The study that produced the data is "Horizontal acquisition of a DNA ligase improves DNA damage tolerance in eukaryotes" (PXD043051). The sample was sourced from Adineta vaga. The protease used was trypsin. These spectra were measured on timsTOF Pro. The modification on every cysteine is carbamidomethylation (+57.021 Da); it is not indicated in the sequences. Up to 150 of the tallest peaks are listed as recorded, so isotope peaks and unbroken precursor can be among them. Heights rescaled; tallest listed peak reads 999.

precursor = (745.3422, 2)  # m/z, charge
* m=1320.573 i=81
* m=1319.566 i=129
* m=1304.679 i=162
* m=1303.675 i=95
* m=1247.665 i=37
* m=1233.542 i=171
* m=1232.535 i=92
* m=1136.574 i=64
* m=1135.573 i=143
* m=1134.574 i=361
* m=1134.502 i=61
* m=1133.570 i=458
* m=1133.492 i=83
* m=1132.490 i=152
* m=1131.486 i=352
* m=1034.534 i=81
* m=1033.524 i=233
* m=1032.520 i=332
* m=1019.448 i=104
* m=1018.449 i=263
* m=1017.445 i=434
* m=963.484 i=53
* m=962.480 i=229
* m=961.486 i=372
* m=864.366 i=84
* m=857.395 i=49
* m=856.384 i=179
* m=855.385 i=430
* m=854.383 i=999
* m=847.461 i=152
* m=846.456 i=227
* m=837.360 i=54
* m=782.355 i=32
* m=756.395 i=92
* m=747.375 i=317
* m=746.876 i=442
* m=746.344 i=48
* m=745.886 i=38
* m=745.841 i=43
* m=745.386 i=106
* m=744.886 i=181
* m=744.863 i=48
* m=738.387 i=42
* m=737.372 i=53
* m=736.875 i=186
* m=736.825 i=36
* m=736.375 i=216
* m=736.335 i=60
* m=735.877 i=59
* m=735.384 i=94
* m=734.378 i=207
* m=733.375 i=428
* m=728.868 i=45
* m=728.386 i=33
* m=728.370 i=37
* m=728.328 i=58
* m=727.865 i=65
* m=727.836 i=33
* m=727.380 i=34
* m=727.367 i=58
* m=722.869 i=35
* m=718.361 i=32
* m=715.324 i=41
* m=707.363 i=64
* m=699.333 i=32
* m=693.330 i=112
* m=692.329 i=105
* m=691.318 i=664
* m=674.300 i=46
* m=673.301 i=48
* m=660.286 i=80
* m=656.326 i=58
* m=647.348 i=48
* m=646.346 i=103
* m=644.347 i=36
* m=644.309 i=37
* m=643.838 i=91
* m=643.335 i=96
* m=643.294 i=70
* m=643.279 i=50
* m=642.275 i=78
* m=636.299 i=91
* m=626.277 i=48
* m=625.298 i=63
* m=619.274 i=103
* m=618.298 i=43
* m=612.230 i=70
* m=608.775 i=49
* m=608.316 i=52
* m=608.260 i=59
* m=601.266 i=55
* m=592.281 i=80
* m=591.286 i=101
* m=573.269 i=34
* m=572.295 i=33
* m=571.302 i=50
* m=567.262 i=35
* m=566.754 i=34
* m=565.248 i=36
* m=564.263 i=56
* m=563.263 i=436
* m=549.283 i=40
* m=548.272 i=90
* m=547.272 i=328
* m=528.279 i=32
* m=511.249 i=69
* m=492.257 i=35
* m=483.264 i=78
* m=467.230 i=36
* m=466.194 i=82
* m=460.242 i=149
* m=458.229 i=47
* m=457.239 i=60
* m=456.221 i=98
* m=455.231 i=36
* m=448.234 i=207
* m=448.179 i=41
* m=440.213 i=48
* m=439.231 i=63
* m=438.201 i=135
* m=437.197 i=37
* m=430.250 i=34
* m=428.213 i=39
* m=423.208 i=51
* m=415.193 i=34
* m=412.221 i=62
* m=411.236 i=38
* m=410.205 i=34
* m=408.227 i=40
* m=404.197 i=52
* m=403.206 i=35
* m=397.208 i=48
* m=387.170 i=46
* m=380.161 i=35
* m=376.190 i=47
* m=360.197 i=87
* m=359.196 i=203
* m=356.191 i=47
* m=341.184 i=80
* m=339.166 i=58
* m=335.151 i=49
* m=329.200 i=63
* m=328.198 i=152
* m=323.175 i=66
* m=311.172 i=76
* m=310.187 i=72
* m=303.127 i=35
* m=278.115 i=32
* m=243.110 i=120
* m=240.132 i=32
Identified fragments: 240.132 b3-H2O+; 335.151 y2+; 341.184 b4-H2O+; 359.196 b4+; 360.197 b4+ iso1; 448.234 y3+; 466.194 internal STNY; 563.263 y4+; 564.263 y4+ iso1; 608.260 y9-NH3++; 619.274 b6-NH3+; 636.299 b6+; 660.286 y10++; 691.318 y5+; 736.335 prec-H2O++; 736.825 prec-NH3++; 837.360 y6-NH3+; 854.383 y6+; 855.385 y6+ iso1; 856.384 y6+ iso2; 857.395 y6+ iso3; 1017.445 y7+; 1018.449 y7+ iso1; 1019.448 y7+ iso2; 1131.486 y8+; 1132.490 y8+ iso1; 1133.492 y8+ iso2; 1134.502 y8+ iso3; 1232.535 y9+; 1319.566 y10+; 1320.573 y10+ iso1
Leading candidate: GLSTNYYQDLCR
P(correct): 99%
Modified residues: only the fixed ones | Formula: C63H96N18O22S | Calculated mass: 1488.6667 Da | Matched intensity: 35% | Cleavages seen: 9 of 11